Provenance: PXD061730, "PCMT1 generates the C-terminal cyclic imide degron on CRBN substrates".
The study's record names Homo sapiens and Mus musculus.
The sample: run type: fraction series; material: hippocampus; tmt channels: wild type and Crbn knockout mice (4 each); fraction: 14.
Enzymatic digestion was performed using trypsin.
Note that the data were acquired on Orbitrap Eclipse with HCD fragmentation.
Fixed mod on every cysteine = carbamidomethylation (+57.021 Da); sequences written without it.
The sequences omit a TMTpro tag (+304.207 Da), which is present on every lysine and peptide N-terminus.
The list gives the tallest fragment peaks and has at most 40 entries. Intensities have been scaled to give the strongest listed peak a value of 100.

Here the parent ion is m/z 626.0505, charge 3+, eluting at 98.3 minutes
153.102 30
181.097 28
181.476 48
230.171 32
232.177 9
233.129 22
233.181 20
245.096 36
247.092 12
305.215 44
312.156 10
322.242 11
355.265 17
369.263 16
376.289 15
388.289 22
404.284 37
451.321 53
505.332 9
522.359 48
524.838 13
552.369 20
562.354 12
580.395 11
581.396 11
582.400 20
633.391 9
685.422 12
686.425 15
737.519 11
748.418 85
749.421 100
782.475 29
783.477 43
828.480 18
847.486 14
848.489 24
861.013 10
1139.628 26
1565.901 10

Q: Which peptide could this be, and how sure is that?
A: KPVDFETK (confident)

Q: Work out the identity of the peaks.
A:
whole tag	305.215
b1^2	369.263
y1	451.321
b4^2	524.838
y2	552.369
b1	737.519
y4	828.480
y7	1139.628
Looks chimeric with: VTGADVPM[Oxidation]PYAK (3+, m/z 625.02): b2 505.332, y2 522.359, b3 562.354, b4 633.391, y3 685.422, b5 748.418, y4 782.475, b6 847.486